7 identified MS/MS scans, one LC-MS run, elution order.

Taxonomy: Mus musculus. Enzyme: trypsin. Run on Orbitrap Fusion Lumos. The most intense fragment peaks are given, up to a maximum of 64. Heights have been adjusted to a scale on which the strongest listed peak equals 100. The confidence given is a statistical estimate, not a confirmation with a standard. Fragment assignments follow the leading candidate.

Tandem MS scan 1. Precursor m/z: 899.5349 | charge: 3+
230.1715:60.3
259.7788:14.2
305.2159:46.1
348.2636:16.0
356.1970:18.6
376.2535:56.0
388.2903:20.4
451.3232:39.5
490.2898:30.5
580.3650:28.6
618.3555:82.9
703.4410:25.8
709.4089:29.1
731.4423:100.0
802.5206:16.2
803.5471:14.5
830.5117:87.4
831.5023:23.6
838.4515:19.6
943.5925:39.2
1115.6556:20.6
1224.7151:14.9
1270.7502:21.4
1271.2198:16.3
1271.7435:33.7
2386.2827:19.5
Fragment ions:
b4	731.4423
b5	830.5117
b3	618.3555
b1	376.2535
tag ion	305.2159
y1	451.3232
b6	943.5925
y3	709.4089
y2	580.3650
a4	703.4410
y5	1270.7502
y4	838.4515
internal-NQL	356.1970
Sequences that fit:
#1 [TMTpro]-ANQLVLQNQLK[TMTpro]EEEK[TMTpro] (prob. 0.99)
Precursor mass error: +5.1 ppm; Matched intensity: 66%; Cleavages seen: 10 of 14; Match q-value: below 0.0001; Protein match: BRCA1-associated protein (Brap, Q99MP8); Protein positions: 498-512

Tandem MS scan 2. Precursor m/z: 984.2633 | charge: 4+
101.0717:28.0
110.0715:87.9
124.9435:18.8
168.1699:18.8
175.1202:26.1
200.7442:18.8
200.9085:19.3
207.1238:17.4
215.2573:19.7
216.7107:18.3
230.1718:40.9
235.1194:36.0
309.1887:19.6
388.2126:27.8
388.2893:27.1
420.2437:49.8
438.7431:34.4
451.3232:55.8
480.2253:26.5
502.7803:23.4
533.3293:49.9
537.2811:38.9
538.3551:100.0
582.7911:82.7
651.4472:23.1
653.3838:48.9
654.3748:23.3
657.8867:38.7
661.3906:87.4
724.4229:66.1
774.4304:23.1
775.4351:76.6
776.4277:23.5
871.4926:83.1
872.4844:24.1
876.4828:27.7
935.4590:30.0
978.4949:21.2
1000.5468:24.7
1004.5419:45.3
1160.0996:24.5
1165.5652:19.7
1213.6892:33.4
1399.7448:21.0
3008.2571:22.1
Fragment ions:
y2	538.3551
immonium H	110.0715
b3	661.3906
y5	871.4926
b4	775.4351
y4	724.4229
y1	451.3232
b2	533.3293
b1	420.2437
y3	653.3838
b6	1004.5419
internal-PH	235.1194
y8	1213.6892
immonium Q	101.0717
b5	876.4828
internal-NVEH	480.2253
internal-PH-CO	207.1238
Sequences that fit:
#1 [TMTpro]-DIQNTQC[Carbamidomethyl]LLNVEHLSASC[Carbamidomethyl]PHVTLQFADSK[TMTpro] (prob. 0.90)
Precursor mass error: +5.9 ppm; Matched intensity: 55%; Cleavages seen: 12 of 28; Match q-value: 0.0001; Protein match: Staphylococcal nuclease domain-containing protein 1 (Snd1, Q78PY7); Protein positions: 820-848

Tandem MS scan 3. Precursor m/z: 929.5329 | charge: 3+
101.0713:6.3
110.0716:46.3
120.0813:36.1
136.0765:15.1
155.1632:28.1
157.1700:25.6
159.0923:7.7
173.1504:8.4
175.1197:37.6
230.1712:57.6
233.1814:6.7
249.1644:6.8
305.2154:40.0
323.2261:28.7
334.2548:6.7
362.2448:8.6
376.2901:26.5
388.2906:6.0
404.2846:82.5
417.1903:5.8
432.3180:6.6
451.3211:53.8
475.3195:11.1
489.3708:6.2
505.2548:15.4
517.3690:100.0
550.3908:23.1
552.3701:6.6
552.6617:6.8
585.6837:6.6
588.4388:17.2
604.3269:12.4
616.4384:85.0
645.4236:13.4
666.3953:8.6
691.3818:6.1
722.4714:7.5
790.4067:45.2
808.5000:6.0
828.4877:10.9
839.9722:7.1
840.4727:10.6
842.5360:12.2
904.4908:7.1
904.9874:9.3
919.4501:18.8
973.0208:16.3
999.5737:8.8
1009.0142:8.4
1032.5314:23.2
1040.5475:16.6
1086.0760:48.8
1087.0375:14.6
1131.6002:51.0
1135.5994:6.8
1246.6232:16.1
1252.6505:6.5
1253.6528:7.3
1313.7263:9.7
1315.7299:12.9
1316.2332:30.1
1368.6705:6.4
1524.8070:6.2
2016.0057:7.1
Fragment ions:
b2	517.3690
b3	616.4384
b1	404.2846
y9	1131.6002
y15++	1086.0760
immonium H	110.0716
y6	790.4067
tag ion	305.2154
y1	175.1197
a1	376.2901
y8	1032.5314
y7	919.4501
a3	588.4388
y13++	973.0208
y10	1246.6232
y4	505.2548
y5	604.3269
b5	842.5360
b9++	828.4877
y11++ M+1	840.4727
y12++ M+1	904.9874
immonium W	159.0923
y12++	904.4908
y11++	839.9722
y16++	1135.5994
a2	489.3708
y3-NH3	417.1903
Sequences that fit:
#1 [TMTpro]-VLVPEHEK[TMTpro]DVLEWVAC[Carbamidomethyl]VR (prob. 0.90)
Precursor mass error: +11.6 ppm; Matched intensity: 59%; Cleavages seen: 14 of 17; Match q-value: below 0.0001; Protein match: Prolyl endopeptidase (Prep, Q9QUR6); Protein positions: 328-345

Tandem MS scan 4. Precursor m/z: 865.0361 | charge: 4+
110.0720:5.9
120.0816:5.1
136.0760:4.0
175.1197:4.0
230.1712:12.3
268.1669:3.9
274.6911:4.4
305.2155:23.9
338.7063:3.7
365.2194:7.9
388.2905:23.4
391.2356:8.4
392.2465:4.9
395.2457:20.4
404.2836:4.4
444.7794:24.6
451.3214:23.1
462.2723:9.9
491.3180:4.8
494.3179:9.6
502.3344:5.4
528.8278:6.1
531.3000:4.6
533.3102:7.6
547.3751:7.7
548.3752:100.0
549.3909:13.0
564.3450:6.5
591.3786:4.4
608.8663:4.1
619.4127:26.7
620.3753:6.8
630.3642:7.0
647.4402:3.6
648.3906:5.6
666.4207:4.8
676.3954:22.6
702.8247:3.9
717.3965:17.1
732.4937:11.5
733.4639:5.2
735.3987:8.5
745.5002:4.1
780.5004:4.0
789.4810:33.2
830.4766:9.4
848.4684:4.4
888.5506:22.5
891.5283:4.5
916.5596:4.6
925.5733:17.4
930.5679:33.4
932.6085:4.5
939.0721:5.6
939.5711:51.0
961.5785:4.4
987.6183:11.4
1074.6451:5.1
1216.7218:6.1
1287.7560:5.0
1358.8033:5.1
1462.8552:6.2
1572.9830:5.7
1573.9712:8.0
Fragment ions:
y2	548.3752
b14++	939.5711
b14-H2O++	930.5679
b5	789.4810
y3	619.4127
tag ion	305.2155
y1	451.3214
b4	676.3954
b6	888.5506
y4	732.4937
b7	987.6183
internal-PPPVA	462.2723
internal-PPPV	391.2356
internal-PPVA	365.2194
b10	1216.7218
b12	1358.8033
b8	1074.6451
b11	1287.7560
b1	392.2465
b2	491.3180
y6	932.6085
y2++	274.6911
internal-ASK[TMTpro]	591.3786
internal-PVA	268.1669
Sequences that fit:
#1 [TMTpro]-SVGQLVVSAAAASK[TMTpro]PPPVASVSILAPK[TMTpro] (prob. 0.99)
Precursor mass error: +7.3 ppm; Matched intensity: 58%; Cleavages seen: 16 of 26; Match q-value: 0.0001; Protein match: Phosphatidylinositol 4,5-bisphosphate 5-phosphatase A (Inpp5j, P59644); Protein positions: 110-136

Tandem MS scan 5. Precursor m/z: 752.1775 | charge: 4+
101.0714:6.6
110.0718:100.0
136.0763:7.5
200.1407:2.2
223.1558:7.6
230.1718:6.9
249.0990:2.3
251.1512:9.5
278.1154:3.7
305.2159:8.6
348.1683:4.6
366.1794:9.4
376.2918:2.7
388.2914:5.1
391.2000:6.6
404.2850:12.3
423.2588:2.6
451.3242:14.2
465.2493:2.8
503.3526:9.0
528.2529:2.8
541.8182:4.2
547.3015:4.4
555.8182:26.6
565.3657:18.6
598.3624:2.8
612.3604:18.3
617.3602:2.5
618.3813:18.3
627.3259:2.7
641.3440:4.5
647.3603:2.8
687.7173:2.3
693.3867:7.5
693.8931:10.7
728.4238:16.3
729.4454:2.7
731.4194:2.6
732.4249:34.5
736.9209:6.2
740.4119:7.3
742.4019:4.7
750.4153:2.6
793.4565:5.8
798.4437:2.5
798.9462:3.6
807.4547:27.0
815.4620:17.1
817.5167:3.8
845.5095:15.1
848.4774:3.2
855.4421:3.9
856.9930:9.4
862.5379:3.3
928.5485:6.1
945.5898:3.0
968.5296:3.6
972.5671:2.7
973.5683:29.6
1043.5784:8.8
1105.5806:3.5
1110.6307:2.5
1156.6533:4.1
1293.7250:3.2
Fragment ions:
immonium H	110.0718
b4	732.4249
b6	973.5683
b11++	807.4547
b7++	555.8182
y2	565.3657
b8++	612.3604
b3	618.3813
y4	815.4620
y3	728.4238
b5	845.5095
y1	451.3242
b1	404.2850
b9++	693.8931
internal-HL	251.1512
internal-HLD	366.1794
b12++	856.9930
b2	503.3526
y6	1043.5784
tag ion	305.2159
internal-HL-CO	223.1558
immonium Y	136.0763
b15+++	693.3867
immonium Q	101.0714
internal-LYN	391.2000
y5	928.5485
b10-NH3++	742.4019
b7-NH3++	547.3015
y7	1156.6533
a5	817.5167
internal-YN	278.1154
b11-NH3++	798.9462
y8	1293.7250
b12-NH3++	848.4774
y8++	647.3603
internal-VHLD	465.2493
a1	376.2918
y4-NH3	798.4437
b7	1110.6307
Sequences that fit:
#1 [TMTpro]-VVDNLQHLYNLVHLDLSYNK[TMTpro] (prob. 0.99)
Precursor mass error: +5.9 ppm; Matched intensity: 84%; Cleavages seen: 18 of 19; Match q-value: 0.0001; Protein match: Nischarin (Nisch, Q80TM9); Protein positions: 326-345

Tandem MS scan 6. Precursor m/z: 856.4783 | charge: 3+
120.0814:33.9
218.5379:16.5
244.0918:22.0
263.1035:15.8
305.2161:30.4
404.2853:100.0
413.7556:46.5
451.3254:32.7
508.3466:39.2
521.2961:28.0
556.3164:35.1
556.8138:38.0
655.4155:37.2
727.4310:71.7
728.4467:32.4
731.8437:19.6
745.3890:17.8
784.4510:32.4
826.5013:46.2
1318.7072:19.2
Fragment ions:
b1	404.2853
b4	727.4310
b5	826.5013
y2	508.3466
y3	655.4155
immonium F	120.0814
y1	451.3254
y4	784.4510
tag ion	305.2161
Sequences that fit:
#1 [TMTpro]-VPPEVMTAVDQALQEFGK[TMTpro] (prob. 0.90)
Precursor mass error: +6.6 ppm; Matched intensity: 59%; Cleavages seen: 7 of 17; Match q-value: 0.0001; Protein match: Peroxisomal 2,4-dienoyl-CoA reductase [(3E)-enoyl-CoA-producing] (Decr2, Q9WV68); Protein positions: 89-106

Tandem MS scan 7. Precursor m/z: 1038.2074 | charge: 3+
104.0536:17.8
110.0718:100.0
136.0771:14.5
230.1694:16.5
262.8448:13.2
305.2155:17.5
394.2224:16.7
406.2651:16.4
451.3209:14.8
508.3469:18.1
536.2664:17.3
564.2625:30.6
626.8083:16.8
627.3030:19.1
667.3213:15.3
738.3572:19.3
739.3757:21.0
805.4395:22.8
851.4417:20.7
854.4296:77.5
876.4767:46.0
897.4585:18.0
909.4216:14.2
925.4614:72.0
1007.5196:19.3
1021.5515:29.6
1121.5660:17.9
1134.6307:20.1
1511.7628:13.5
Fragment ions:
b6	876.4767
y9	1021.5515
b5	805.4395
y7	851.4417
y10	1134.6307
b7	1007.5196
y6	738.3572
b8	1121.5660
immonium M	104.0536
tag ion	305.2155
y5	667.3213
immonium Y	136.0771
Sequences that fit:
#1 [TMTpro]-QDLSGAMNMVELQQELGLLASYNQR (prob. 0.90)
Precursor mass error: +11.2 ppm; Matched intensity: 34%; Cleavages seen: 9 of 24; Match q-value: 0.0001; Protein match: ADP-ribosylation factor-like protein 10 (Arl10, Q9QXJ4); Protein positions: 186-210